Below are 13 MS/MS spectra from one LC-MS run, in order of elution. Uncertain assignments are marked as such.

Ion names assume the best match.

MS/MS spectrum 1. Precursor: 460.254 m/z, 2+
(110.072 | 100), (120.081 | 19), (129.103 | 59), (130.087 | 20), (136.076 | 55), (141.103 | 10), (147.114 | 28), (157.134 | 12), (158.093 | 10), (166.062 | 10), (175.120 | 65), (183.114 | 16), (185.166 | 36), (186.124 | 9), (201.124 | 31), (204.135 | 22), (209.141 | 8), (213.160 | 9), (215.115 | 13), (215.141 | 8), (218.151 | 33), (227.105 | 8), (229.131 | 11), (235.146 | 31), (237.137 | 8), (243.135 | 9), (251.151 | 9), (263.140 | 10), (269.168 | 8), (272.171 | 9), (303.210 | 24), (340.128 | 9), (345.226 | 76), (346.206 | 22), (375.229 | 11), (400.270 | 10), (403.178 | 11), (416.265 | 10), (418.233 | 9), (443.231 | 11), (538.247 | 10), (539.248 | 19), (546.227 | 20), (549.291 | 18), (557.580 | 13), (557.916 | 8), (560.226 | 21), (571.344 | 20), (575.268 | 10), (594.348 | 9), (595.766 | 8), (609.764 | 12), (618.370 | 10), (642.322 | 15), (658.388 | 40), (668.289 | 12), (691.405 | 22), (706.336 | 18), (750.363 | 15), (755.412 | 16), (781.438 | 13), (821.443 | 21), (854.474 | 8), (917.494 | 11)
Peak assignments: none made
Putative peptide: no reliable match

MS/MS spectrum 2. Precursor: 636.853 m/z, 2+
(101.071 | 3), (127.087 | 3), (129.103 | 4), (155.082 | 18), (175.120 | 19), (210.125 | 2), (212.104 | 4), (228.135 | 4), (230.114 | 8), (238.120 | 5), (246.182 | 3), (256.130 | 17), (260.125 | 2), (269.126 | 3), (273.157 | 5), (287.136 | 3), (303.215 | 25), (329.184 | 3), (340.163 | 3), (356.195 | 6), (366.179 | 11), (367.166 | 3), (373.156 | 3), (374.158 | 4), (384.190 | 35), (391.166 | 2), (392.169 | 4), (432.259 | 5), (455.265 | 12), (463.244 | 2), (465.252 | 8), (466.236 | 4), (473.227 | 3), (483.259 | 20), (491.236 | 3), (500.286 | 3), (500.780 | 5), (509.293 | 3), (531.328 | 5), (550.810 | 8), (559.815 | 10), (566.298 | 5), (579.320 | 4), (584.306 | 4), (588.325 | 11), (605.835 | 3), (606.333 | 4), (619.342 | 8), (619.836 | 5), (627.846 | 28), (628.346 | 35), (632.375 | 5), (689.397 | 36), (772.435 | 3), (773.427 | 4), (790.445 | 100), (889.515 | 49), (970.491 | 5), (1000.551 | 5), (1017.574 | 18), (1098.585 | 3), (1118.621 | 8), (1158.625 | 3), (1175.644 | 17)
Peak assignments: none made
Putative peptide: no confident match

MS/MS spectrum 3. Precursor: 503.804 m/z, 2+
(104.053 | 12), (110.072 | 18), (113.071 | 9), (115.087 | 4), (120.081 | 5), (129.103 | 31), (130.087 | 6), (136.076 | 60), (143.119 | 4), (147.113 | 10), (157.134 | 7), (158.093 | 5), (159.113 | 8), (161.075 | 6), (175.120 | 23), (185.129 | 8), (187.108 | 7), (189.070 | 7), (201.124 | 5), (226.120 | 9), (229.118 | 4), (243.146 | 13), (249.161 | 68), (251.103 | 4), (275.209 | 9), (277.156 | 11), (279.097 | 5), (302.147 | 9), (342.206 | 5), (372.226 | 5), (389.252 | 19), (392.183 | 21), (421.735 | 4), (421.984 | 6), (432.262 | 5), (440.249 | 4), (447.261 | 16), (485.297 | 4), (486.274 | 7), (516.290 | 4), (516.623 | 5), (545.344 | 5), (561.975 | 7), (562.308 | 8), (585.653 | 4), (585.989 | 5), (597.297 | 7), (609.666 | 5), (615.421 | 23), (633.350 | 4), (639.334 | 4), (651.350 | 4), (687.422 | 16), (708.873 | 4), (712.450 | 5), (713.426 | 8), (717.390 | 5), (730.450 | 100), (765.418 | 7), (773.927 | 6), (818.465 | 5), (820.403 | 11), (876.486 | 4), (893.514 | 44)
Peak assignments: y6 730.450 | a2 249.161 | immonium Y 136.076 | y7 893.514 | y1-H2O 129.103 | y5 615.421 | b3 392.183 | y3 389.252 | y7++ 447.261 | int(NK) 243.146 | b2 277.156 | y1 147.113 | y2 275.209 | y6-NH3 713.426 | y1-NH3 130.087 | int(YD) 279.097 | y3-NH3 372.226 | int(DL-CO) 201.124 | int(DLI) 342.206 | int(DL) 229.118 | int(YD-CO) 251.103 | y7-NH3 876.486
Putative peptide: LYDLINKK
Est. probability: 90%

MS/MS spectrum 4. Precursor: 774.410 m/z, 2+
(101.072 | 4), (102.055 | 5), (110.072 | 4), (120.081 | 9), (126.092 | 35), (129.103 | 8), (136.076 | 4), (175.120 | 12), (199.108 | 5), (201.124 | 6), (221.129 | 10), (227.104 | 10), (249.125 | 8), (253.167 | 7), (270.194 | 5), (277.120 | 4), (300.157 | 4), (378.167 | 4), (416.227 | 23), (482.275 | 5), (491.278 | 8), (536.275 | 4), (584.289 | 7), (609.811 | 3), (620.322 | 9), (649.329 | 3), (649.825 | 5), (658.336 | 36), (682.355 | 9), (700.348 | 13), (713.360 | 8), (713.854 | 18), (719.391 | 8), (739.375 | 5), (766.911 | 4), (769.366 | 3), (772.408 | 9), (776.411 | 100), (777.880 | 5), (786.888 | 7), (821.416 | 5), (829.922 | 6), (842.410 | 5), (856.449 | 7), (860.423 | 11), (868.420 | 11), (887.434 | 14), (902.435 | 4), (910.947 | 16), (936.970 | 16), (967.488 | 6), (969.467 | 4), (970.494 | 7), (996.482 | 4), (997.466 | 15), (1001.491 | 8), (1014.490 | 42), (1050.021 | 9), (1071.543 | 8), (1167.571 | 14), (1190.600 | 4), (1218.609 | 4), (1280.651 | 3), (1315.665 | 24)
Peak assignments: none made
Putative peptide: no peptide assigned

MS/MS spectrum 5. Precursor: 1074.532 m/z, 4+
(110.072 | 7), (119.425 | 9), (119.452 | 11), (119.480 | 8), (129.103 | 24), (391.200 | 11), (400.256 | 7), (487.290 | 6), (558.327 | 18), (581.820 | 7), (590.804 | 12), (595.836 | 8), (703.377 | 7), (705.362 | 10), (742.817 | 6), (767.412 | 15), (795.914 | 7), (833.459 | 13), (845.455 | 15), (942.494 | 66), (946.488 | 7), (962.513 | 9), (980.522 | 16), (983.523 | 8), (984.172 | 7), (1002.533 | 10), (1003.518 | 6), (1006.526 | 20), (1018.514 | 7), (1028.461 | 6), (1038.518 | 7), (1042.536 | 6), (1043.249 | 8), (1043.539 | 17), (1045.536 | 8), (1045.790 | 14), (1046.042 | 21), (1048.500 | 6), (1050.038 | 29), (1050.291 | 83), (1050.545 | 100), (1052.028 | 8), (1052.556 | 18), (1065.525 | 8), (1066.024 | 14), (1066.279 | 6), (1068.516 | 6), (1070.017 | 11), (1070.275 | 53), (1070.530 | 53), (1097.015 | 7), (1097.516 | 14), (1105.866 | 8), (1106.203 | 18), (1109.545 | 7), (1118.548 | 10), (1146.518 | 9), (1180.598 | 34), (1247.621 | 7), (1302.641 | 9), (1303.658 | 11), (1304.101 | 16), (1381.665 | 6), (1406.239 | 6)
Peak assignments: none made
Putative peptide: no peptide assigned

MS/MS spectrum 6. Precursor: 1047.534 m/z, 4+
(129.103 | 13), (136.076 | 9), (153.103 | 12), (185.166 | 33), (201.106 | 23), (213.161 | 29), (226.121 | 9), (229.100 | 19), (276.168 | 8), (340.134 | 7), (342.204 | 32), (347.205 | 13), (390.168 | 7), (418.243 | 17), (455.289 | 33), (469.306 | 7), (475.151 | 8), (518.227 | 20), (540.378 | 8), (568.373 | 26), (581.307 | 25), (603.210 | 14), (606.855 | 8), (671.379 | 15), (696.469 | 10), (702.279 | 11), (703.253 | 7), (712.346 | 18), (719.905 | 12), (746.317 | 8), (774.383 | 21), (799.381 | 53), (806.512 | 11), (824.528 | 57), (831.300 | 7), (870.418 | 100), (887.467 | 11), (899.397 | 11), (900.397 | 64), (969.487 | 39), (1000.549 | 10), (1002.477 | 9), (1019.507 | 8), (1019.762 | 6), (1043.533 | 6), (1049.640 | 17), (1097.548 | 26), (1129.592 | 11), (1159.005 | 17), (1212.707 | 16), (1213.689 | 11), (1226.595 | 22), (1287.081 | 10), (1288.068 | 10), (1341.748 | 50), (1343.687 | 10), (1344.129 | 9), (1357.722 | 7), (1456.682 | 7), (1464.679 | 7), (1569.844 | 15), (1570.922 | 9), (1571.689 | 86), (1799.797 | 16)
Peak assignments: none made
Putative peptide: not identified

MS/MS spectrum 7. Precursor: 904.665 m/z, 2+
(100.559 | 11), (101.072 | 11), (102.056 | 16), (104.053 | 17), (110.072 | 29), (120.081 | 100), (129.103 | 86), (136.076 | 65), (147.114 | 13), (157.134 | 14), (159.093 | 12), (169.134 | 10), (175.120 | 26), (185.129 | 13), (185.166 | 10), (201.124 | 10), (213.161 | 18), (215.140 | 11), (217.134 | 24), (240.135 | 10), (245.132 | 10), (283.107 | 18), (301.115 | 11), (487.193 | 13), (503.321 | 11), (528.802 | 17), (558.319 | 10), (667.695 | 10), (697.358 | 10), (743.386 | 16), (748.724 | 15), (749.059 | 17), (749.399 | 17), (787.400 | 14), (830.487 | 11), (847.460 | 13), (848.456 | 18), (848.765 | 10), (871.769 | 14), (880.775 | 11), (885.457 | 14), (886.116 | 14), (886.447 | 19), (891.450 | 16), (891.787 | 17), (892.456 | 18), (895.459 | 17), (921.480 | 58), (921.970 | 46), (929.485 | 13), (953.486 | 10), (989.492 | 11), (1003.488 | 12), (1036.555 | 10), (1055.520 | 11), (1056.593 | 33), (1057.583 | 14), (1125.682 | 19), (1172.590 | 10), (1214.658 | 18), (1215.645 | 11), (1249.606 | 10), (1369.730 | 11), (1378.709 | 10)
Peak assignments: none made
Putative peptide: no peptide assigned

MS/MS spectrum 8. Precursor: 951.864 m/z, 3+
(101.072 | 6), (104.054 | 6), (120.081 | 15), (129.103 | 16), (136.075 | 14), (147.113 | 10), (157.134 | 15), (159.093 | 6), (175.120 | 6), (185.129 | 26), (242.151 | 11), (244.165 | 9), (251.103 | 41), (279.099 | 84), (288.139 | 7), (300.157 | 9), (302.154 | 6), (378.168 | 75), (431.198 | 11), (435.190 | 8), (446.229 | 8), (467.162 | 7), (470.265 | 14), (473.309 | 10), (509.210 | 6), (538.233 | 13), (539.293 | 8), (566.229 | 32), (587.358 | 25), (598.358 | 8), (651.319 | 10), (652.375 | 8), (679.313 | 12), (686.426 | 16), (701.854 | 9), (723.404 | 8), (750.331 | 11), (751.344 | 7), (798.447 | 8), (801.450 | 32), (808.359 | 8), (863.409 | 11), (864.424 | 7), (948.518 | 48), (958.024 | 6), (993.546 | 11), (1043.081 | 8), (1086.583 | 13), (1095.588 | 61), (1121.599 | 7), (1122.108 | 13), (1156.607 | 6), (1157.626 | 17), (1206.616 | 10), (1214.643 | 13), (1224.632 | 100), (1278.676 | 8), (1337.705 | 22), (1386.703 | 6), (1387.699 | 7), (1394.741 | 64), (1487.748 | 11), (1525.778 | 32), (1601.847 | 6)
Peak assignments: none made
Putative peptide: unidentified
A peptide near this m/z would explain some peaks: DYVMGIEFFDVNGGLVK [z=2] - y1 147.113 | b2 279.099 | b3 378.168 | y5 473.309 | b4 509.210 | b5 566.229 | b6 679.313 | y8 801.450 | b7 808.359 | y9 948.518 | y10 1095.588 | y11 1224.632 | y12 1337.705 | y14 1525.778

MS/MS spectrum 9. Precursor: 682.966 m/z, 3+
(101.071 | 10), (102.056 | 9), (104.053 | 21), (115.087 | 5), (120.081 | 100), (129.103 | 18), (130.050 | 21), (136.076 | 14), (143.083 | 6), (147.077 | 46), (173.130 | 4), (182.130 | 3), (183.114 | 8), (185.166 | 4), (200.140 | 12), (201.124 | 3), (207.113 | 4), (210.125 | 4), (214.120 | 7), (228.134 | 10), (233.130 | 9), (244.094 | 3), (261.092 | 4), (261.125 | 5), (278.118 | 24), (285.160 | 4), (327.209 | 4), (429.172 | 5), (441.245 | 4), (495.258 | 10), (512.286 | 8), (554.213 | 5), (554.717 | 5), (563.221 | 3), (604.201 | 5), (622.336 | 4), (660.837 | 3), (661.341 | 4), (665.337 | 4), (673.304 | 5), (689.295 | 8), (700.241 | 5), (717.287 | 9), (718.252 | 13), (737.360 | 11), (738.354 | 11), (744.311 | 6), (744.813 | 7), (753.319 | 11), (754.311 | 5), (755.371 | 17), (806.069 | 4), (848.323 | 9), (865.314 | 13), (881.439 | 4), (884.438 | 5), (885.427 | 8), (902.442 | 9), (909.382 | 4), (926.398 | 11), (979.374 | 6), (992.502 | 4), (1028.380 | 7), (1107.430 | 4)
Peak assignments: none made
Putative peptide: no reliable match

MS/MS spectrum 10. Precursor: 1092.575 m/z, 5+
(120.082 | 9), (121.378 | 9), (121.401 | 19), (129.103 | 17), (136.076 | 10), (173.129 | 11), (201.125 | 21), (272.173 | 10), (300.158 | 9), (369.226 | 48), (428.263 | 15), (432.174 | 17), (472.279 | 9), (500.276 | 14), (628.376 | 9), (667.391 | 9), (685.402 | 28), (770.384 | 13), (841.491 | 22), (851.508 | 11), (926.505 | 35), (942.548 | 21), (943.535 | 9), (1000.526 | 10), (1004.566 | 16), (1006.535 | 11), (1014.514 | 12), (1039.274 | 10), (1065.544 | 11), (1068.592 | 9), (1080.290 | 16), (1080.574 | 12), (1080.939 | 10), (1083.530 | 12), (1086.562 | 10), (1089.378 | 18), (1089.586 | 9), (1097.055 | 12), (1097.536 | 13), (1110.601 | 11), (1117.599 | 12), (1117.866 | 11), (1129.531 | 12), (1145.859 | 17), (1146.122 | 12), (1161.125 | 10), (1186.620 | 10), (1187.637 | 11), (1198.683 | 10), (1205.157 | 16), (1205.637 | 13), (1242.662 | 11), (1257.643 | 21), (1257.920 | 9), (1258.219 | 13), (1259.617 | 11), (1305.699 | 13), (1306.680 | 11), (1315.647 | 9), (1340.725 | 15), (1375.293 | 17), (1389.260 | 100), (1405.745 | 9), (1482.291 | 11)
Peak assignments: none made
Putative peptide: no confident match

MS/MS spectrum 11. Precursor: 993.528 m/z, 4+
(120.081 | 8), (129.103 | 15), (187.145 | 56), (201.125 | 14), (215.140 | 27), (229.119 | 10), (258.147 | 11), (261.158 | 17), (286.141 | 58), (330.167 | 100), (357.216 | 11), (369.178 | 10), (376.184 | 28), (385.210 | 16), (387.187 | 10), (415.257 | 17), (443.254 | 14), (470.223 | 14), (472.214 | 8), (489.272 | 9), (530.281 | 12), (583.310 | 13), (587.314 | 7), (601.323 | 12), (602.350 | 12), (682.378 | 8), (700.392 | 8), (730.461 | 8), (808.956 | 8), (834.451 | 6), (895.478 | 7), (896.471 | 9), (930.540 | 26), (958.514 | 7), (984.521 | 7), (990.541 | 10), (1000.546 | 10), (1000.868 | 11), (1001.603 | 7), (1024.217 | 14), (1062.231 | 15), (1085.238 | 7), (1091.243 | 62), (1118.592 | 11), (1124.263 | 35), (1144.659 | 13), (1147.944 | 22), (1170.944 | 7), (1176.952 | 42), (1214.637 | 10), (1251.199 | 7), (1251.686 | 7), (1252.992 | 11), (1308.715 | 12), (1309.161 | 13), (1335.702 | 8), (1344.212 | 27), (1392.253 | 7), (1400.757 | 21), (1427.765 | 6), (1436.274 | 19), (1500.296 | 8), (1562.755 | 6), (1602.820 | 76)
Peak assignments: none made
Putative peptide: unassigned

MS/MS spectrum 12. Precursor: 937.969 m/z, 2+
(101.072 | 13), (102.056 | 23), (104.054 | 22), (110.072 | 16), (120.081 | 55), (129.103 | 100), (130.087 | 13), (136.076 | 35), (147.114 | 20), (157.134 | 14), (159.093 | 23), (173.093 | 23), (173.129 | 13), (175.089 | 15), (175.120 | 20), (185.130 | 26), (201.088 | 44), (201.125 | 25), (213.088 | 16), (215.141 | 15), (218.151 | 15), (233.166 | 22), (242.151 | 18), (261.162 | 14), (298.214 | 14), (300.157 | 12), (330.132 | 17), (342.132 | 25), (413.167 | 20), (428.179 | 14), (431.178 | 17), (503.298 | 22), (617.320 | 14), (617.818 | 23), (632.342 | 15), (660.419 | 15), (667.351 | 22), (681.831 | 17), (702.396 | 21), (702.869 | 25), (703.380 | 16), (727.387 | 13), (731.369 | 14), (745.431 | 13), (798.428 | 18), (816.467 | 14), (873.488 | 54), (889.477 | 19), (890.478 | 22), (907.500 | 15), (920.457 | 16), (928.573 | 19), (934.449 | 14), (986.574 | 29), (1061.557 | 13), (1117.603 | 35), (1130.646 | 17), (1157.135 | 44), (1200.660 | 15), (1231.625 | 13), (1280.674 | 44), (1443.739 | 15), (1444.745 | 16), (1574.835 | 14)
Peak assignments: none made
Putative peptide: none found

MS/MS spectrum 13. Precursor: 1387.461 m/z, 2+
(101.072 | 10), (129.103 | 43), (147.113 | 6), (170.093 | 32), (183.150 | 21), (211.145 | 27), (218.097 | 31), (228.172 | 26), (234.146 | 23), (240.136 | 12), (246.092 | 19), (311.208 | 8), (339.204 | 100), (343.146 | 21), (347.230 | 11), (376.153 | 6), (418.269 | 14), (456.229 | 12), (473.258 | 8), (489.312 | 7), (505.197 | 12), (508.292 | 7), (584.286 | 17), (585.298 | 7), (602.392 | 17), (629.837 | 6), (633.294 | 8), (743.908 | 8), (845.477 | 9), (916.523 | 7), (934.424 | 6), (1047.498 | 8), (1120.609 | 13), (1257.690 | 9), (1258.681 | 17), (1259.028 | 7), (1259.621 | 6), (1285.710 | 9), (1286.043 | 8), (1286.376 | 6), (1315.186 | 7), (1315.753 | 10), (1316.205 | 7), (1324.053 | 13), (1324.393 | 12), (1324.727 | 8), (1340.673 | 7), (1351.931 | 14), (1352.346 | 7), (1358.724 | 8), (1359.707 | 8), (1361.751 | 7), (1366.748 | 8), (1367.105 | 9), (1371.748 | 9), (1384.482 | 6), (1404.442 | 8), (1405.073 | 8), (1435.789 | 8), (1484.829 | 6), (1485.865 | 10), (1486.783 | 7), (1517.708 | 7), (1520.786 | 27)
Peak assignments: none made
Putative peptide: unassigned

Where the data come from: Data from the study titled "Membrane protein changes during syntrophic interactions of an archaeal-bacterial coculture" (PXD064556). The study covers Nitratidesulfovibrio vulgaris str. Hildenborough and Methanococcus maripaludis S2. Sample conditions: material: whole cells; medium: CCMA medium, anaerobic, 37 °C; time: stationary phase. Digested with trypsin. Instrument = Orbitrap Exploris 480; fragmentation = HCD.